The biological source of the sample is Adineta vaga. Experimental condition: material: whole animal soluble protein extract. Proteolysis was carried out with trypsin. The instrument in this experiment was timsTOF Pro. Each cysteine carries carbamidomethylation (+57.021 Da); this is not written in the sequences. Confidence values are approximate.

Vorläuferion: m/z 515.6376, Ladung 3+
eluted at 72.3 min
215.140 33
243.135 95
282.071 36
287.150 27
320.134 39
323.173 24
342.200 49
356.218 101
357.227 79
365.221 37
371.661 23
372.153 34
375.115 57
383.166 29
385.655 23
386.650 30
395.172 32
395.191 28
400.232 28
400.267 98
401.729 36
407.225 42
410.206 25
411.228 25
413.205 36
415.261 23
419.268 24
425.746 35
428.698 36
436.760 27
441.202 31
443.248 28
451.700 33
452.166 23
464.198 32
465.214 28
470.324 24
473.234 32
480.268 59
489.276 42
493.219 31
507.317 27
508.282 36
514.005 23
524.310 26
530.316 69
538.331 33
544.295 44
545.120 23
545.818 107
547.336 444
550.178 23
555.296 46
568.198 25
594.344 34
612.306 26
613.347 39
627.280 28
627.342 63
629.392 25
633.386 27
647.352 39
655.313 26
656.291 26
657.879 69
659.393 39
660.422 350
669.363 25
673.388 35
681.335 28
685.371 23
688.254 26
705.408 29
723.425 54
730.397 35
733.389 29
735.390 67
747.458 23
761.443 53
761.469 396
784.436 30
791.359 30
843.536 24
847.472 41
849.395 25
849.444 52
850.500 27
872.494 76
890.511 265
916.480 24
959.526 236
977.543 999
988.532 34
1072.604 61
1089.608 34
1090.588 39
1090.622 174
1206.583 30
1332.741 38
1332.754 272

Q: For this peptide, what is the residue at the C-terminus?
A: Lysine, symbol K.

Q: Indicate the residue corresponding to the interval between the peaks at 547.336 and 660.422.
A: Gap: 113.086 | Match: leucine or isoleucine (L/I) | Residue mass: 113.084

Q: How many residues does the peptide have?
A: Peptide length = 13 residues.

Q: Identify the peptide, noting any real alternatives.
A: VIELLSETIFRPK
Certainty: firm

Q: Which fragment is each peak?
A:
400.27  y3
547.34  y4
660.42  y5
761.47  y6
890.51  y7
977.54  y8
489.28  y8++
1090.62  y9
545.82  y9++
1332.75  y11
723.43  y12++
342.20  b3
530.32  y4-NH3
872.49  y7-H2O
959.53  y8-H2O
480.27  y8-H2O++
657.88  y11-H2O++
215.14  int(TI)
243.14  int(IE)
356.22  int(IEL)
443.25  int(ELLS)

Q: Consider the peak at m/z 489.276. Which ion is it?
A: The ion y8++ gives the peak at m/z 489.276; it corresponds to the last 8 residues (SETIFRPK), charge 2+.

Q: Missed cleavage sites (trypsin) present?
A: No missed sites.